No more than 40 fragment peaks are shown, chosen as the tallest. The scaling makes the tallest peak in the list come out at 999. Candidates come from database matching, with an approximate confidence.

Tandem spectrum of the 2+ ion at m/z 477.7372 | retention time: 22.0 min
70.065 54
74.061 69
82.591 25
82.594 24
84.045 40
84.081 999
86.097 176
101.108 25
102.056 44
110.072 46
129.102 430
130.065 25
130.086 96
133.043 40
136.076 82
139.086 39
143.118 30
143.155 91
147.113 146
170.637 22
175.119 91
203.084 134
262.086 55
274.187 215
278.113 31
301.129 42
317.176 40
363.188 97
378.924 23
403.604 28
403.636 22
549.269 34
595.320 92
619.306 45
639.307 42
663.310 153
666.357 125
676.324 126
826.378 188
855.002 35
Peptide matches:
  KYNWSEK - 0.99
Chemical formula: C44H63N11O13; Cleavages seen: 5 of 6; Species: Schistosoma mansoni; Order not fixed by the main ion series: S5-E6
Identified fragments: 84.081: immonium K-NH3, 129.102: y1-H2O, 826.378: y6, 663.310: y5, 147.113: y1, 363.188: y3, 130.086: y1-NH3, 136.076: immonium Y, 102.056: immonium E, 84.045: immonium E-H2O, 549.269: y4, 101.108: a1

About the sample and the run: Derived from Schistosoma mansoni. Experimental condition: material: esophageal fragment; time: adult, 45 days after mouse infection. Digested with trypsin.